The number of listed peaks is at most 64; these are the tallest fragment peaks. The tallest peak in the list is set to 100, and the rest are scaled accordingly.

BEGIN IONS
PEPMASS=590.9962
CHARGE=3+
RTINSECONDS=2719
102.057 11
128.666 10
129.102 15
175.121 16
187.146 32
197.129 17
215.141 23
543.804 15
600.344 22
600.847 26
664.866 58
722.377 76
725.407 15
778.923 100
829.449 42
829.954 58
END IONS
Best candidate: LTLDEIEAEIRALER
Conf.: high
Lower-ranked matches: -
Elemental formula: C76H131N21O27; Precursor mass error: +8.1 ppm; Explained intensity: 95%; Order not fixed by the main ion series: E7-E14
Fragment annotation:
175.12 y1 +R
543.80 y9^2
600.34 y10^2 +I
664.87 y11^2 +E
722.38 y12^2 +D
778.92 y13^2 +L
829.45 y14^2 +T
215.14 b2 +LT
197.13 b2-H2O
725.41 b13-H2O^2
187.15 a2
102.06 imm E
600.85 y10^2 13C
829.95 y14^2 13C

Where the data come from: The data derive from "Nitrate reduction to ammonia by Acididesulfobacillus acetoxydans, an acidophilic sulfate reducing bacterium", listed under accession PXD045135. The sample analysed here came from Acididesulfobacillus acetoxydans. Sample details: strain: DSM 29876; material: cells; medium: anoxic basal medium with glycerol and yeast extract; time: mid-exponential phase; treatment: nitrate as electron acceptor (20 mM nitrate). Digestion was done with trypsin. The instrument was Orbitrap Exploris 480, and the fragmentation method was HCD.